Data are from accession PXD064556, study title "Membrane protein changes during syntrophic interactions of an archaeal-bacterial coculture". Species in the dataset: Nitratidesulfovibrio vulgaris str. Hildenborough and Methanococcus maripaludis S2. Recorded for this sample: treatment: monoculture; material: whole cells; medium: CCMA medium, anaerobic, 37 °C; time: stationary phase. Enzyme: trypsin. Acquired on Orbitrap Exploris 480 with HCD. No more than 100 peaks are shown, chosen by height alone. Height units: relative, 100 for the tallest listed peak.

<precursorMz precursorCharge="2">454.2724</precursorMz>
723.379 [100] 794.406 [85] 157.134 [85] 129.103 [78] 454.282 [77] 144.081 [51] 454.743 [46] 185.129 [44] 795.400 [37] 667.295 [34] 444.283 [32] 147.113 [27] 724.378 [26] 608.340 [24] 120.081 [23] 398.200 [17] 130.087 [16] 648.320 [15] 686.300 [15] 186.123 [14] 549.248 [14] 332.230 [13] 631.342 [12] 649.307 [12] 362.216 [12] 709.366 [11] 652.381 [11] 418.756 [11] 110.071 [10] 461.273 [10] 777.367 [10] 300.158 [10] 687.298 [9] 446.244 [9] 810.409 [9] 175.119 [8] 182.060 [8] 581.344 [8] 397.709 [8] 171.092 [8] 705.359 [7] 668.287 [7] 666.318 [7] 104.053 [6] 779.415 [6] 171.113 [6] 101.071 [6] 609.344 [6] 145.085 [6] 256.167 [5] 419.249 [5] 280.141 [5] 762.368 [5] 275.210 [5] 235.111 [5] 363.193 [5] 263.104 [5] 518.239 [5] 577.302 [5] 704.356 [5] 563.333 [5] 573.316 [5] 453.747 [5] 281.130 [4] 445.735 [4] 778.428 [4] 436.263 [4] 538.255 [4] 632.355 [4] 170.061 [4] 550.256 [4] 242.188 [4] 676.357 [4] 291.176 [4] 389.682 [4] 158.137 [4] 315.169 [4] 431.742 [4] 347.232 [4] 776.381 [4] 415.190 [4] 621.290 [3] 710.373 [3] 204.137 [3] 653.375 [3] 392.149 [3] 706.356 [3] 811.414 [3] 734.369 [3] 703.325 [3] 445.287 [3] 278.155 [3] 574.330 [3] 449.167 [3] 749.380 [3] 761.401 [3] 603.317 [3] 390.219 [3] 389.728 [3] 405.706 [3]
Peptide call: ALAAHPSLK
Match probability: 0.99
PTMs: none; Formula: C41H70N12O11; Theoretical neutral mass: 906.5287 Da; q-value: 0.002; Organism: Methanococcus maripaludis; Observed mass: 906.530 Da; Specificity: one end was not made by the enzyme; Residues the ladder does not order: S7-L8
Marked peaks: H immonium at 110.071 | y1-H2O at 129.103 | y1-NH3 at 130.087 | y1 at 147.113 | a2 at 157.134 | a2 13C at 158.137 | b2 at 185.129 | y2-H2O at 242.188 | b3 at 256.167 | internal AAH at 280.141 | y5^2 at 291.176 | y3 at 347.232 | y7^2 at 362.216 | y8^2 at 418.756 | y4 at 444.283 | y4 13C at 445.287 | y5-H2O at 563.333 | y5 at 581.344 | y6 at 652.381